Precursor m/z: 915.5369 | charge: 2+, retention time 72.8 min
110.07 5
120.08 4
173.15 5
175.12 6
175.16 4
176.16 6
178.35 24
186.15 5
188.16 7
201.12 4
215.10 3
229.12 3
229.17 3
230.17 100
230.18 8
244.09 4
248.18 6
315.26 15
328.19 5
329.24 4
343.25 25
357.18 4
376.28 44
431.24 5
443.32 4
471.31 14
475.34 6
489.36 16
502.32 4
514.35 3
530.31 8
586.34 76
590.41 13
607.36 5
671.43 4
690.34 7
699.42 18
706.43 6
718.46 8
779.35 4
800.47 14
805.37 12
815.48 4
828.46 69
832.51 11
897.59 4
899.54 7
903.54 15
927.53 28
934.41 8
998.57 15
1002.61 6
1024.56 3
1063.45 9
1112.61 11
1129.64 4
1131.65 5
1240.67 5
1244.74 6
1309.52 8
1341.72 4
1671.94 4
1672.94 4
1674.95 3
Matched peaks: 230.17 whole tag, 586.34 b_3, 828.46 b_5, 376.28 y_1, 927.53 b_6, 343.25 b_1, 699.42 b_4, 489.36 y_2, 903.54 y_6, 315.26 a_1, 998.57 b_7, 800.47 a_5, 471.31 b_2, 590.41 y_3, 832.51 y_5, 1112.61 b_8, 718.46 y_4, 899.54 a_6, 1002.61 y_7, 1244.74 y_9, 1240.67 b_9, 1131.65 y_8, 443.32 a_2, 1341.72 b_10, 244.09 internal QD, 671.43 a_4, 815.48 y_5-NH3, 357.18 internal QDL, 201.12 internal DL-CO, 229.12 internal DL
Assignment: [+229.1629]-LQDLEVANQTLK[+229.1629] [confident]
Modified residues: a TMT 6/10/11-plex tag on the N-terminus and a TMT 6/10/11-plex tag on K12
Elemental formula: C75[13C]8H142N18[15N]2O25
Mass error: -3.9 ppm
Explained intensity: 73%
Protein match: Autophagy-related protein 16-1 (Atg16l1, Q8C0J2)
Protein's organism: Mus musculus

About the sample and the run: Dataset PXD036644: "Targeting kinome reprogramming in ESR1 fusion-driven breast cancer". Species in the dataset: Homo sapiens and Mus musculus. Sample conditions: material: patient-derived xenograft tumor; clinical group: ER-positive breast cancer; fraction: 04. The proteins underwent trypsin digestion. The mass spectrometer used was LTQ Orbitrap, with HCD as the fragmentation method.